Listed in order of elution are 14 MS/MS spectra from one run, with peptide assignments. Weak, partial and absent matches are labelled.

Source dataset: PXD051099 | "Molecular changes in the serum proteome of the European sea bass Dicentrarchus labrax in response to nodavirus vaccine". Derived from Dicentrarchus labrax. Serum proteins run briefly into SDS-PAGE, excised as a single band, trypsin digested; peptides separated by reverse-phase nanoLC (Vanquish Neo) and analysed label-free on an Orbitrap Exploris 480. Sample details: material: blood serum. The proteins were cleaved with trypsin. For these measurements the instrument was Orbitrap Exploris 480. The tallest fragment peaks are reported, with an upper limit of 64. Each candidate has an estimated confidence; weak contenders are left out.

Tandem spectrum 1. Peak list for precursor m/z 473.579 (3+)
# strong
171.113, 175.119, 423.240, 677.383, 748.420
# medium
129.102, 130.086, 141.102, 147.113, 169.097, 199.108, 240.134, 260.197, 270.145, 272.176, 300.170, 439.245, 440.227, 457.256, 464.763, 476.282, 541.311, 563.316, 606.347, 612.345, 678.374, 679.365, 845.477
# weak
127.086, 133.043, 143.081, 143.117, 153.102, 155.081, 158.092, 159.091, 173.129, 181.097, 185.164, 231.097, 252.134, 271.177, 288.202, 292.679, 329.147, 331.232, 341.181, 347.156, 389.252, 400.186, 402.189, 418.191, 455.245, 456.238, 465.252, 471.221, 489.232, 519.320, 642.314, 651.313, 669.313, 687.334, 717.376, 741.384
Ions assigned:
y1-NH3 158.092
y1 175.119
a2 185.164
y2-NH3 271.177
y2 288.202
y3 389.252
y4 476.282
b5 541.311
y5 563.316
b6 612.345
y12-H2O^2 651.313
b7 741.384
Call: VIRGDAEN(deam)SSTLR
Reliability: 0.98
Intensity explained: 16%

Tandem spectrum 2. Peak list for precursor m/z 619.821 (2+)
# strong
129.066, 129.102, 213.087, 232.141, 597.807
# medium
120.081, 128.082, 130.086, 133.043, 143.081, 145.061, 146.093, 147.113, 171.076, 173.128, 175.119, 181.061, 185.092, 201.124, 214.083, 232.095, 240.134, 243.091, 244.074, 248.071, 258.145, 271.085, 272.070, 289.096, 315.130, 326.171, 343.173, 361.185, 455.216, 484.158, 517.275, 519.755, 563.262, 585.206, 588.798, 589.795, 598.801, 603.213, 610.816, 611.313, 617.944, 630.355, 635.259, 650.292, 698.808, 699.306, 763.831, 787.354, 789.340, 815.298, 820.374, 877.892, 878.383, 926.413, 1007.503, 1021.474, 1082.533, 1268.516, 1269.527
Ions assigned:
a2 173.128
y1 175.119
b2 201.124
y2 232.141
y3-H2O 343.173
y3 361.185
y5 517.275
y9^2 519.755
prec-H2O^2 610.816
prec-NH3^2 611.313
y6 630.355
b9 1007.503
y9-NH3 1021.474
Call: TVKEELGVEGR + a sodium ion in place of a proton (+21.982 Da) (site open)
Reliability: 0.90

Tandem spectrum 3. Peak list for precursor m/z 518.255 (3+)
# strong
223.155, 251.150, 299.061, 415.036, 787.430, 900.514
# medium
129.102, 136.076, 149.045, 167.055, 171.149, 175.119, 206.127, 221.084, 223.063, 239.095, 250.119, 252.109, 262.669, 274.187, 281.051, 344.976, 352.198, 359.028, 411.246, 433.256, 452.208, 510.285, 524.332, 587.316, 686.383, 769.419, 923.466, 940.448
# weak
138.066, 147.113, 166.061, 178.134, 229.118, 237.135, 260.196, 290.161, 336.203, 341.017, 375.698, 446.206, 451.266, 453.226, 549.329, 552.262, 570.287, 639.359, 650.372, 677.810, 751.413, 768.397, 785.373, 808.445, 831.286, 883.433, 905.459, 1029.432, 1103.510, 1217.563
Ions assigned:
immonium Y 136.076
a2 171.149
y1 175.119
y3^2 206.127
y4^2 262.669
y2 274.187
b3 336.203
y6-H2O^2 375.698
y3 411.246
y11^3 452.208
y4 524.332
y9^2 552.262
y5 639.359
y11^2 677.810
y6 768.397
y7 883.433
y8 940.448
b9 1029.432
y9 1103.510
y10 1217.563
Call: VVHNYGDEDLHVR
Reliability: 0.90
Intensity explained: 15%

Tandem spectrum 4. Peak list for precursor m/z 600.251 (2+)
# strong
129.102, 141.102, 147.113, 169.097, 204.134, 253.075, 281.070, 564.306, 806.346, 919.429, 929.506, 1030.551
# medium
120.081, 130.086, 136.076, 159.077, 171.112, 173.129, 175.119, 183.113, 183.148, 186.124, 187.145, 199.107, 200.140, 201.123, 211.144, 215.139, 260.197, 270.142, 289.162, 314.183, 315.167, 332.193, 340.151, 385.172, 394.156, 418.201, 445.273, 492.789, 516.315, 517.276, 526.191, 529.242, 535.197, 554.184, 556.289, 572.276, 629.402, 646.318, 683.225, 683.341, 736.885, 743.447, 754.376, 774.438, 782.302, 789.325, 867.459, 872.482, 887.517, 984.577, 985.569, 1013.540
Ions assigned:
y1 175.119
a2 253.075
b2 281.070
y2 289.162
b3 394.156
y3 418.201
y4 517.276
a4 526.191
b4 554.184
y5 646.318
b5 683.225
b6 782.302
y6-NH3 789.325
y6 806.346
y7 919.429
Call: C(pyrocam)HLC(cam)EVENR
Reliability: 0.75

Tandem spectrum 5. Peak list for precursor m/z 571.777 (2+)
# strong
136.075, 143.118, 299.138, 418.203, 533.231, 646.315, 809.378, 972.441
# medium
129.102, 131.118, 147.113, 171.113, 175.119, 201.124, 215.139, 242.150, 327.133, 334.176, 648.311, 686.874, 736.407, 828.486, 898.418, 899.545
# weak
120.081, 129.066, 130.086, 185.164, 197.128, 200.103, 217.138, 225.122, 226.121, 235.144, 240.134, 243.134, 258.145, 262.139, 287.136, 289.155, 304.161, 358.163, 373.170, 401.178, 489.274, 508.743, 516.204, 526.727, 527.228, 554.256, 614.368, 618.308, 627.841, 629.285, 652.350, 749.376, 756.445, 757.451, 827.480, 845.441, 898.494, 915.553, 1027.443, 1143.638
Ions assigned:
immonium Y 136.075
a2 143.118
b2 171.113
y1 175.119
y2-NH3 287.136
internal-YY-CO 299.138
y2 304.161
internal-YY 327.133
b3 334.176
y3-NH3 401.178
y3 418.203
y4-NH3 516.204
y4 533.231
y5-NH3 629.285
y5 646.315
y6 809.378
y7 972.441
Call: AVYYLN(deam)NER
Reliability: 0.99
Intensity explained: 68%

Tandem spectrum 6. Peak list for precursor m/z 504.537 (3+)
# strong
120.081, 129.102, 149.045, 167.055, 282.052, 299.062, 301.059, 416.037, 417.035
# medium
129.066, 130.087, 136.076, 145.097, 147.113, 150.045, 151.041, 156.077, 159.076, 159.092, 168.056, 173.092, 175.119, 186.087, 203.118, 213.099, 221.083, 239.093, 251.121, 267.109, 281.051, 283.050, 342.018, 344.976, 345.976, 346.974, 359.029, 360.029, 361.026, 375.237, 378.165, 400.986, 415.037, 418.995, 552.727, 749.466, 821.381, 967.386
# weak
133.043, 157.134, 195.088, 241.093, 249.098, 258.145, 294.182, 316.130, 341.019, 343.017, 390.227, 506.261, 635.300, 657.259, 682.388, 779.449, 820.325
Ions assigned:
immonium F 120.081
immonium C(cam) 133.043
immonium Y 136.076
y1 156.077
y2-H2O 195.088
y2 213.099
a2 251.121
y8^2 552.727
y5 657.259
y6 820.325
y7 967.386
Call: FMEHFYC(cam)FHGH
Reliability: 0.80

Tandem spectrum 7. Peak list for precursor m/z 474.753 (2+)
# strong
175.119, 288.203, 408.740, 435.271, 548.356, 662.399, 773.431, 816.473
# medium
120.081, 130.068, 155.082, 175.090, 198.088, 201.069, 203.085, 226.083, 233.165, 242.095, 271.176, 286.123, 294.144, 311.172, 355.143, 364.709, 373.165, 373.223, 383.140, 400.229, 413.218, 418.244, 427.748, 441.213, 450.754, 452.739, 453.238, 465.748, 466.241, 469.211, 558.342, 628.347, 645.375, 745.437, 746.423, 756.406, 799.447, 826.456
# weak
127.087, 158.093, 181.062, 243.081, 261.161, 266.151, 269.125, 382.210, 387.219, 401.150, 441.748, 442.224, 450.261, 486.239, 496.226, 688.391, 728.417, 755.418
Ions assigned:
immonium F 120.081
y1-NH3 158.093
a2 175.090
y1 175.119
b2 203.085
internal-LF-CO 233.165
internal-LF 261.161
y2-NH3 271.176
b3-H2O 286.123
y2 288.203
y6-H2O^2 364.709
b4-H2O 383.140
y7-H2O^2 400.229
b4 401.150
y3-NH3 418.244
y3 435.271
prec-H2O^2 465.748
prec-NH3^2 466.241
b5-H2O 496.226
y4 548.356
y5-NH3 628.347
y5 645.375
y6-H2O 728.417
y6 746.423
y7-H2O 799.447
Call: MATN(-nh3)LFIR
Reliability: 0.75

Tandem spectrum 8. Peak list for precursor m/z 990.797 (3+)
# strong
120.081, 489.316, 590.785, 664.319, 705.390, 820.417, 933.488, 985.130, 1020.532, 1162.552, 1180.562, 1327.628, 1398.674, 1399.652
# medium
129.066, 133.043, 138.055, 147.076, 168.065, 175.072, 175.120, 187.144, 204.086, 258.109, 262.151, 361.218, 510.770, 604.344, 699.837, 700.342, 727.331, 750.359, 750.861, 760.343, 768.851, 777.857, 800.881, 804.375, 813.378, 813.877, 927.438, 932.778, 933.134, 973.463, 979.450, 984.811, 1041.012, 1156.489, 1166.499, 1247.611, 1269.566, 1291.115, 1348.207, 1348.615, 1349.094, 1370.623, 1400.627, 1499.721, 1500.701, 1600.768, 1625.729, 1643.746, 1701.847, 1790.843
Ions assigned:
immonium F 120.081
y1 175.120
b6 664.319
y12-H2O^2 750.359
y12-H2O^2 iso1 750.861
b15^2 800.881
b7 820.417
b8 933.488
prec-H2O^3 984.811
prec-NH3^3 985.130
y10 1269.566
b24^2 1349.094
y11 1370.623
y12-NH3 1500.701
b15 1600.768
y14-H2O 1643.746
Call: RPGESHRLTCTASGFTFSSYGMHWVR
Reliability: 0.55

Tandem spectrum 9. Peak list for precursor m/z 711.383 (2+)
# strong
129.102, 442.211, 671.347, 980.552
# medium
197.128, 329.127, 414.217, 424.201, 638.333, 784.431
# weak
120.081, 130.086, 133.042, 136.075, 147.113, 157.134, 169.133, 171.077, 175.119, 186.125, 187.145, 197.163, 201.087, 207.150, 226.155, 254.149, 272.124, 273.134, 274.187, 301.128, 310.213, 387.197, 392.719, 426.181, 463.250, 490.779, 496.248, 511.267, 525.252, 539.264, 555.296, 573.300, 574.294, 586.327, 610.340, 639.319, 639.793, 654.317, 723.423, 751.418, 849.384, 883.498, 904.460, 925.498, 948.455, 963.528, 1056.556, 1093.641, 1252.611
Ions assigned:
internal-PV-CO 169.133
y1 175.119
internal-GK 186.125
internal-PV 197.128
y2 274.187
internal-IPV 310.213
b3 329.127
y7^2 392.719
a4 414.217
b4-H2O 424.201
b4 442.211
y9^2 490.779
a5 511.267
b5 539.264
y5 574.294
a6 610.340
b6 638.333
y6-NH3 654.317
y6 671.347
a7 723.423
b7 751.418
y7 784.431
y8 883.498
y9-NH3 963.528
y9 980.552
y10 1093.641
Call: C(pyrocam)GKIPVIPNGEVR
Reliability: 0.70

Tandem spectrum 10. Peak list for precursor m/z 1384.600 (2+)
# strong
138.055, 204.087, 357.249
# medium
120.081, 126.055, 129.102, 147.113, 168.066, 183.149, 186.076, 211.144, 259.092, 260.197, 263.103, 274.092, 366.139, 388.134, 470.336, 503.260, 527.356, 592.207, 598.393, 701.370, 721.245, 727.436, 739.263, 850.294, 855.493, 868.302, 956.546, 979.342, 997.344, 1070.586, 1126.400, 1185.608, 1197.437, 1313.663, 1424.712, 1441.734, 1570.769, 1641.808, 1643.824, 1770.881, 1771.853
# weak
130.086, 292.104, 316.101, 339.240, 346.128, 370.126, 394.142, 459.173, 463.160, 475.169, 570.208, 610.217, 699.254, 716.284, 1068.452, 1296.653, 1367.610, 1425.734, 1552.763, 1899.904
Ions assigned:
immonium F 120.081
y1-H2O 129.102
y1-NH3 130.086
y1 147.113
internal-IP-CO 183.149
internal-IP 211.144
internal-EE 259.092
y2 260.197
b2 263.103
y3-H2O 339.240
internal-SEE 346.128
y3 357.249
internal-EEE-H2O 370.126
internal-EEE 388.134
b3 394.142
internal-EEEA 459.173
b4-H2O 463.160
y4 470.336
internal-SEEE 475.169
y5 527.356
b5-H2O 592.207
y6 598.393
b5 610.217
b6-H2O 721.245
y7 727.436
b6 739.263
b7-H2O 850.294
y8 855.493
b7 868.302
y9 956.546
b8-H2O 979.342
b8 997.344
y10 1070.586
b9 1126.400
y11 1185.608
b10 1197.437
y12-NH3 1296.653
y12 1313.663
y13-NH3 1424.712
y13 1441.734
y14-H2O 1552.763
y14 1570.769
y15 1641.808
y16 1770.881
y17 1899.904
Call: FDMSEEEEEAEQQDNTQEAGIPLK picked at isotope +1
Reliability: 0.99
Intensity explained: 66%

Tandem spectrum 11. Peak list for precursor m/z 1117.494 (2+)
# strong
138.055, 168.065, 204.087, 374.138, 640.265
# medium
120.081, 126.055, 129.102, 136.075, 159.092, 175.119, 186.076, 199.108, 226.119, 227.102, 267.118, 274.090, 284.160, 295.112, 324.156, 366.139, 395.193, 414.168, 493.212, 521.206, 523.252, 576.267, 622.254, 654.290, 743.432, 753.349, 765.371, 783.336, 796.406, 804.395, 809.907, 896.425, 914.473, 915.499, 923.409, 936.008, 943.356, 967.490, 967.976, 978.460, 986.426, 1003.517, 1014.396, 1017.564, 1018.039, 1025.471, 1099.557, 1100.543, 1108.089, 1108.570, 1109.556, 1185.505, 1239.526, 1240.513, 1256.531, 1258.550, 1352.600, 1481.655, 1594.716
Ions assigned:
immonium F 120.081
internal-APG 226.119
internal-EPP 324.156
internal-PEM(ox) 374.138
internal-PPEA 395.193
y3 414.168
internal-PEM(ox)F 521.206
internal-PPEAQ 523.252
y5-CH4SO 576.267
y5-H2O 622.254
y5 640.265
internal-PPEAQM 654.290
y6 753.349
b7 765.371
b8 896.425
y9 978.460
b9 1025.471
b10 1185.505
b11-NH3 1239.526
b11 1256.531
b14 1481.655
b15 1594.716
Call: LEPPEAQMEC(cam)APGALPEM(ox)FT
Reliability: 0.90
Intensity explained: 43%

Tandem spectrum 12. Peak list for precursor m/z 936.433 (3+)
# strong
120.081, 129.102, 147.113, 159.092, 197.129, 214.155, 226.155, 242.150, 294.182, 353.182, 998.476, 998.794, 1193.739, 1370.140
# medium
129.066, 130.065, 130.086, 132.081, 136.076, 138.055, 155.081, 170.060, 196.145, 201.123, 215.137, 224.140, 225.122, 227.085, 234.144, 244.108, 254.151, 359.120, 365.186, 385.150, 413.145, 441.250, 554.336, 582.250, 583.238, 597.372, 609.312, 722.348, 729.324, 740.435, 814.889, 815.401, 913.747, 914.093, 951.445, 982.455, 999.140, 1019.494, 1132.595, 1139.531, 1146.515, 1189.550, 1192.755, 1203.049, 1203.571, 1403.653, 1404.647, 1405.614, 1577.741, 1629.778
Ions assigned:
y1-H2O 129.102
y1-NH3 130.086
immonium Y 136.076
y1 147.113
immonium W 159.092
y2 234.144
b2 244.108
y6-NH3^2 353.182
y3 365.186
y5 609.312
y19^2 1139.531
prec^2 1403.653
y13 1577.741
Call: WGADVDSYVVHTNYNEYAIMIMSK picked at isotope +1
Reliability: 0.90
Intensity explained: 24%

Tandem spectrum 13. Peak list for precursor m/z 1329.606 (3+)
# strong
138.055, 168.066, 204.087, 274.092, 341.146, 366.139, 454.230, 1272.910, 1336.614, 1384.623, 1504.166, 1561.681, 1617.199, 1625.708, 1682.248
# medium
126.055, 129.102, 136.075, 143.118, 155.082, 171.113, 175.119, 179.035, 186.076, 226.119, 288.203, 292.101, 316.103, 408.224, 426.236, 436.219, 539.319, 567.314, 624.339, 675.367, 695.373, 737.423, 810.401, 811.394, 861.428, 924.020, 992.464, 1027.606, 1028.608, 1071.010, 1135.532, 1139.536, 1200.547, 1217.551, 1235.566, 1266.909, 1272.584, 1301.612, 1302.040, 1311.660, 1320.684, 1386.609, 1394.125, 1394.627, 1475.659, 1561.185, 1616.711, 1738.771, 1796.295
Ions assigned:
immonium Y 136.075
a2 143.118
b2 171.113
y1 175.119
internal-APG 226.119
y2 288.203
internal-PGAD 341.146
internal-PGADL 454.230
internal-PGADLL 567.314
b7 624.339
y5 675.367
b8 737.423
y7 861.428
y8 992.464
y18^2 1071.010
y19^2 1135.532
y9 1139.536
y21^2 1235.566
y34^3 1272.910
y23^2 1336.614
y11 1384.623
y24^2 1394.125
y24^2 iso1 1394.627
y25^2 1475.659
y26^2 1504.166
y27^2 1561.681
y28-H2O^2 1616.711
y28-NH3^2 1617.199
y28^2 1625.708
y29^2 1682.248
y30^2 1738.771
y31^2 1796.295
Call: VAPGADLLQN(deam)GYDAMAEESRGEVLDNMFMGEIC(cam)NLR
Reliability: 0.95
Intensity explained: 54%

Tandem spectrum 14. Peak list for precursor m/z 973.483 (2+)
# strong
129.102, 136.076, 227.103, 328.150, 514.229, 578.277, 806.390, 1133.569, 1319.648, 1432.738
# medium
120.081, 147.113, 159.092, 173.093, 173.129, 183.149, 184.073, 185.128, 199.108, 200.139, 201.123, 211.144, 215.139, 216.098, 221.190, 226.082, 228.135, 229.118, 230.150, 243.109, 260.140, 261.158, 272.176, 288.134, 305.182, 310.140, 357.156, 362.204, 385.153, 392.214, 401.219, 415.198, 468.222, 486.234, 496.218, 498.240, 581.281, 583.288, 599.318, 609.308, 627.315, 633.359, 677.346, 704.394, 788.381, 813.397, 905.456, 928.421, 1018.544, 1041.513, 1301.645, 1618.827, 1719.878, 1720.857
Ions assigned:
y1-H2O 129.102
y1 147.113
immonium W 159.092
a2 199.108
internal-DL-CO 201.123
b2 227.103
internal-DL 229.118
y2-H2O 230.150
internal-TW-CO 260.140
internal-TW 288.134
y3 305.182
b3-H2O 310.140
b3 328.150
y4 392.214
internal-TWI 401.219
internal-IWD 415.198
a4 486.234
b4-H2O 496.218
b4 514.229
y6 578.277
a5 599.318
b5-H2O 609.308
b5 627.315
y7 677.346
y8-H2O 788.381
y8 806.390
b6 813.397
y9 905.456
b7 928.421
y10 1018.544
b8 1041.513
y11 1133.569
y12-H2O 1301.645
y12 1319.648
y13 1432.738
Call: PETWIWDLVEVGESGTK
Reliability: 0.99
Intensity explained: 74%